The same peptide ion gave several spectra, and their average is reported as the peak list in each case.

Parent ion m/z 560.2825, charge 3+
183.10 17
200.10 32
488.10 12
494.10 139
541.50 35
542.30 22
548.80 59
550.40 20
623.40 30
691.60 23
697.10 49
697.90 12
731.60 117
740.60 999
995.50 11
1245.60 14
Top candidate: AQPHHLGSC(cam)GSVTVTK, probability 0.90
Calculated monoisotopic mass: 1677.8257 Da
Matched intensity: 86%
Residues the ladder does not order: A1-Q2, P3-H4, H5-L6, G7-C9, G10-K16
Fragment matches: 200.10 [b2]; 494.10 [y14^3]; 623.40 [y12^2]; 691.60 [y7]; 731.60 [y14-H2O^2]; 740.60 [y14^2]; 995.50 [y10]; 1245.60 [y12]

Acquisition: Origin (species): Schizosaccharomyces pombe. The spectra were recorded with CID fragmentation. MS2 resolution: low (0.5 m/z tolerance).